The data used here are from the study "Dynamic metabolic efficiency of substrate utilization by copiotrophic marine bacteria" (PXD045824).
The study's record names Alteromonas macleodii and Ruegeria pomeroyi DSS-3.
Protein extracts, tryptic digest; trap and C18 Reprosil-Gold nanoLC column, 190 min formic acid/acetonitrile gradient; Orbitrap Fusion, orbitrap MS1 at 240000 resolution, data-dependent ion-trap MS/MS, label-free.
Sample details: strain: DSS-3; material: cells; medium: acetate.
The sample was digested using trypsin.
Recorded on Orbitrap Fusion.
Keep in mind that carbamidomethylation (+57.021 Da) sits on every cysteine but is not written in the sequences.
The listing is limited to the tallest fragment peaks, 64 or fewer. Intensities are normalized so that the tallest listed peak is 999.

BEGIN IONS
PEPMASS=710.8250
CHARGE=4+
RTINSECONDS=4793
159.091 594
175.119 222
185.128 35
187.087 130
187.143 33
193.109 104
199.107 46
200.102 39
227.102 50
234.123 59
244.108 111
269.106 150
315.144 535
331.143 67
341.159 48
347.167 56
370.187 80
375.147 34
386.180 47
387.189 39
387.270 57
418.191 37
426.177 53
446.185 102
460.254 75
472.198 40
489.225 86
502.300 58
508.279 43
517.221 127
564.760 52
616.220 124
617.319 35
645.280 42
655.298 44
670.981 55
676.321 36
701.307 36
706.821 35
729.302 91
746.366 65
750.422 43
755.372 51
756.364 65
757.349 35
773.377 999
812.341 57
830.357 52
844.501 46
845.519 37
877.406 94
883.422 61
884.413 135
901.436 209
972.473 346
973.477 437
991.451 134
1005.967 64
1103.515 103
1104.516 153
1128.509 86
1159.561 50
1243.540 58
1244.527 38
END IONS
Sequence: HMMTDLTPEKDGQIN[Deamidated]HNMEDDVIR, 0.75; HMMTDLTPEKDGQINHNMEDDVIR via the M+1 peak, 0.20
The 1 Da shift has two readings: isotope or deamidation.
Species: Ruegeria pomeroyi
Fragment matches under the best match: 175.119 y1, 269.106 b2, 387.270 y3, 502.300 y4, 564.760 y9++, 616.220 b5, 617.319 y5, 655.298 b17+++, 670.981 y17+++, 701.307 a6, 729.302 b6, 746.366 y6, 812.341 b7-H2O, 830.357 b7, 877.406 y7, 884.413 y15-NH3++, 991.451 y8, 1005.967 y17++, 1104.516 y19-NH3++, 1128.509 y9, 1243.540 y10